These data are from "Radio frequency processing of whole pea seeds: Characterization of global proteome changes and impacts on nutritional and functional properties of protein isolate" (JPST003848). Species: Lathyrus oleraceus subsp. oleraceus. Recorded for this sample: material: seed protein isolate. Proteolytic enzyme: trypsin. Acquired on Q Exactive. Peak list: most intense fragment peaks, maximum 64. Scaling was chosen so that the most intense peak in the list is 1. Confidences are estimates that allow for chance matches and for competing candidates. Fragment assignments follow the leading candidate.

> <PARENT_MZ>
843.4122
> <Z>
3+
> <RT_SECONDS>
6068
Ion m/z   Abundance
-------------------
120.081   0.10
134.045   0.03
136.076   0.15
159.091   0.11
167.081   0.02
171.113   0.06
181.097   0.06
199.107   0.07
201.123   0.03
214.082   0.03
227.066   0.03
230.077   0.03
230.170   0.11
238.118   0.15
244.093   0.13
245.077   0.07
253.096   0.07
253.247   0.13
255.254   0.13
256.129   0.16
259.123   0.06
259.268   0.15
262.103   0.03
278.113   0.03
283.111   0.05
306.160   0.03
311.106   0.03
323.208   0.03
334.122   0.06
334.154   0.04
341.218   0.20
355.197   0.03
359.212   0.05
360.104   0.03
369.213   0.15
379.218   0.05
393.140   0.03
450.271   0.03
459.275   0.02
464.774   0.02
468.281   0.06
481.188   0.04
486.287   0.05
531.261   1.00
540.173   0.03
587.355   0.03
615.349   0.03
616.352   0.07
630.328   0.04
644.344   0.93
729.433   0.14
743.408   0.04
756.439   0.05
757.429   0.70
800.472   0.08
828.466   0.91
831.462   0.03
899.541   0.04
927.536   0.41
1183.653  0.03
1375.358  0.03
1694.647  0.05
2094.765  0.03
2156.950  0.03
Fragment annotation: {"134.045": "y(1)", "262.103": "y(2)", "359.212": "b(1)", "531.261": "b(3)", "644.344": "b(4)", "757.429": "b(5)", "828.466": "b(6)", "927.536": "b(7)", "244.093": "y(2)-H2O", "245.077": "y(2)-NH3", "360.104": "y(3)-NH3", "616.352": "a(4)", "729.433": "a(5)", "800.472": "a(6)", "899.541": "a(7)", "171.113": "int(AV)", "181.097": "int(PT-H2O)", "199.107": "int(PT)", "230.077": "int(ND)", "238.118": "int(PTG-H2O)", "256.129": "int(PTG)", "278.113": "int(YN)", "283.111": "int(M[Oxidation]Y-CO)", "306.160": "int(FW-CO)", "311.106": "int(M[Oxidation]Y)", "334.122": "int(WM[Oxidation])", "334.154": "int(FW)", "355.197": "int(VPTG)", "369.213": "int(AVPT)", "393.140": "int(YND)", "468.281": "int(PTGIV)", "481.188": "int(FWM[Oxidation])", "540.173": "int(M[Oxidation]YND)", "615.349": "int(PTGIVF)", "120.081": "immonium F", "136.076": "immonium Y", "159.091": "immonium W", "230.170": "whole tag"}
Best hit: [TMT6plex]-EGDIIAVPTGIVFWM[Oxidation]YNDQD
How sure: low
Runners-up: [TMT6plex]-EGDIIAVPTGIVFW[Oxidation]MYNDQD (very low); [TMT6plex]-EGDIIAVP[Oxidation]TGIVFWMYNDQD (very low)
Precursor neutral mass: 2527.215 Da